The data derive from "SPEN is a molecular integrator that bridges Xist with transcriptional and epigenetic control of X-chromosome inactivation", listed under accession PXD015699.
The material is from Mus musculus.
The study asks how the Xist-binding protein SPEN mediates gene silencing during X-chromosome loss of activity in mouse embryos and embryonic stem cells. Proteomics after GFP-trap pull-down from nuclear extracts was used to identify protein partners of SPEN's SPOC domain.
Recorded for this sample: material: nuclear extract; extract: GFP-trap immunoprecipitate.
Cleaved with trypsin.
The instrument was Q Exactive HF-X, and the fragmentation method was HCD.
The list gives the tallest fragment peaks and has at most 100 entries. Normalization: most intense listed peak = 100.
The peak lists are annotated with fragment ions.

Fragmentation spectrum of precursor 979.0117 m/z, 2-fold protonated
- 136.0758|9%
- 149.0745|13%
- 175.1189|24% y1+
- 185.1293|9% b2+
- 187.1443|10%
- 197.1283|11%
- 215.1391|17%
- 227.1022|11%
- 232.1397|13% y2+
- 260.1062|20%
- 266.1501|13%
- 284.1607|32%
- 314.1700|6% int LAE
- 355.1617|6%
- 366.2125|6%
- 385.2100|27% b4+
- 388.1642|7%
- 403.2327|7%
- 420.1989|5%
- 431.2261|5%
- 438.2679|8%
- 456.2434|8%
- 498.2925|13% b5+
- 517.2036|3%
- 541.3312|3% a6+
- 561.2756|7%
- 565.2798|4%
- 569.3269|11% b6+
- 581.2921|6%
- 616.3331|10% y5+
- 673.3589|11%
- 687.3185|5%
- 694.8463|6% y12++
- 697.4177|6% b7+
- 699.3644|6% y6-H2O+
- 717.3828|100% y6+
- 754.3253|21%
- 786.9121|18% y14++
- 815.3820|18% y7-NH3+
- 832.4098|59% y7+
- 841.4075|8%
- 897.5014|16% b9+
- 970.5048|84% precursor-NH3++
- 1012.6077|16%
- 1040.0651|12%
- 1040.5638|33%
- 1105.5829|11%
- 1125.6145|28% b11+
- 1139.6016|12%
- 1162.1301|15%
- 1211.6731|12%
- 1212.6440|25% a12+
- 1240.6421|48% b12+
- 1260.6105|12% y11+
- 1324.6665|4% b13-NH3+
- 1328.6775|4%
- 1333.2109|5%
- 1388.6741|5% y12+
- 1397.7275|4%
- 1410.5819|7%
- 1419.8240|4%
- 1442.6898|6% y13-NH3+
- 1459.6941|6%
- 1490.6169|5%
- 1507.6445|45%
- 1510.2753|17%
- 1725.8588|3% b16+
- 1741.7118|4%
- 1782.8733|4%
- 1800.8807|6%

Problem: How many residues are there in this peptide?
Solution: The peptide has 18 residues.

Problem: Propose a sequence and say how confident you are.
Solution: ALAEIAKAELDDTPMRGR 99%

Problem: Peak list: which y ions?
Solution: y1, y2, y5, y6, y7, y11, y12 and y14.

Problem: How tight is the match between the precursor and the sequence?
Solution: We calculate m/z 979.0122, so the error is -0.5 ppm.

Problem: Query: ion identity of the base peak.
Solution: m/z 717.3828 is identified as y6+, representing the last 6 residues (TPMRGR), charge 1+.

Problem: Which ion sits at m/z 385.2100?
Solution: mz=385.2100; ion=b4+; description=the first 4 residues (ALAE), charge 1+